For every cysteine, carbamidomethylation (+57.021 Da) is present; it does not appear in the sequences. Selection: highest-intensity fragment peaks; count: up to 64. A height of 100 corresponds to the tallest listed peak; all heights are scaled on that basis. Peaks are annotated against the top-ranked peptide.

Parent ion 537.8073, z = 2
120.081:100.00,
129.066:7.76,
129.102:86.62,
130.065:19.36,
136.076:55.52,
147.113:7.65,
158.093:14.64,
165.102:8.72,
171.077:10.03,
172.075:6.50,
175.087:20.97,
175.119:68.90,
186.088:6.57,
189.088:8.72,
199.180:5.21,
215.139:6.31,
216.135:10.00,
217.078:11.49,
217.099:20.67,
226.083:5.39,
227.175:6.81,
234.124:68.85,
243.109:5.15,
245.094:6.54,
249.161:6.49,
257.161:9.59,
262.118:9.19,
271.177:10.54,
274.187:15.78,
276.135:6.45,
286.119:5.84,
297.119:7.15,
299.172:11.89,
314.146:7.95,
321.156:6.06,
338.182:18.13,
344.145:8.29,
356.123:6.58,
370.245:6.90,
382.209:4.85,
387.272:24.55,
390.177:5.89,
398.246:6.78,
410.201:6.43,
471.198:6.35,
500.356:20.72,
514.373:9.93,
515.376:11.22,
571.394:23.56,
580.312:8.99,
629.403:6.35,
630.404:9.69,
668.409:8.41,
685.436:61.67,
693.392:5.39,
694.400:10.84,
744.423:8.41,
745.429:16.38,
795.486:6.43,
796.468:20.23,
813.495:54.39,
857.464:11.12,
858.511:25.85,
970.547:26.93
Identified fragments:
120.081	immonium F
158.093	y1-NH3
175.119	y1
186.088	int(NA)
199.180	int(LL-CO)
227.175	int(LL)
234.124	a2
243.109	int(QN)
245.094	b2-NH3
257.161	y2-NH3
262.118	b2
274.187	y2
276.135	int(FQ)
299.172	int(NAL)
314.146	int(QNA)
370.245	y3-NH3
387.272	y3
390.177	b3
500.356	y4
571.394	y5
668.409	y6-NH3
685.436	y6
796.468	y7-NH3
813.495	y7
Suggested sequence: NFQNALLVR (confidence 99%)
Modified residues: none; Elemental formula: C48H79N15O13; Theoretical neutral mass: 1073.5982 Da; Error: +1.7 ppm; Backbone bonds with an ion: 7 of 8; Measured neutral mass: 1073.600 Da; Cleavage: one end was not made by the enzyme; Stretches of unproven order: N1-F2

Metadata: Proteolytic enzyme: trypsin. Data were collected with HCD fragmentation on Q Exactive.